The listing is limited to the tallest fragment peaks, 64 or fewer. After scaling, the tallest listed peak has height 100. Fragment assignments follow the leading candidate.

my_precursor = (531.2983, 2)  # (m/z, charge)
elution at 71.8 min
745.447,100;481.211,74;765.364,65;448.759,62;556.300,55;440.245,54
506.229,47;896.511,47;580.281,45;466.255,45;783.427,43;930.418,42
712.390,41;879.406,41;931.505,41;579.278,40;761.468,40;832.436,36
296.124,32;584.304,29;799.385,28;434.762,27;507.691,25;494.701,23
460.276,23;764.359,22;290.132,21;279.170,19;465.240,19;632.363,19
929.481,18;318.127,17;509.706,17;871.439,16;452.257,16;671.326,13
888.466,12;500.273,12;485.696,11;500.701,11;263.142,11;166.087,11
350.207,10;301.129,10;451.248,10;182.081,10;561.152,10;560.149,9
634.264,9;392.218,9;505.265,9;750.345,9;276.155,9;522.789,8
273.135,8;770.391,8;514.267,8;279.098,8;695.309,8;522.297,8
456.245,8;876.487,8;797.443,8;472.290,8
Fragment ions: y1 = 166.087; a2 = 273.135; y2 = 279.170; b2 = 301.129; y3 = 350.207; b7(2+) = 392.218; b8-NH3(2+) = 440.245; b8(2+) = 448.759; precursor-H2O(2+) = 522.297; precursor-NH3(2+) = 522.789; b6 = 712.390; y7 = 761.468; b7 = 783.427; b8 = 896.511
Plausible peptides:
* NWGRVVALF | 99%
PTMs: none
Formula: C51H76N14O11
Cleavages seen: 4 of 8
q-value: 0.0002
Stretches of unproven order: N1-W2, G3-V6
Probable co-eluting peptide: WMLDKLTGV (2+, m/z 531.79): y3 = 276.155; b2 = 318.127; y6 = 632.363; y7 = 745.447; y8 = 876.487; b7 = 888.466

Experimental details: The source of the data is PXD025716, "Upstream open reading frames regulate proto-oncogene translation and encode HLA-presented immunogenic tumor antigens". Organism(s): Homo sapiens. Sample conditions: material: CD34-enriched hematopoietic progenitor cells from mobilized blood; clinical group: benign (no hematological malignancy); extract: HLA class I peptides (W6/32 immunoaffinity); method: nano-LC-MS/MS, Orbitrap Fusion Lumos, CID, positive. The analysis was done without digesting the sample with a protease. How were the ions fragmented? By CID.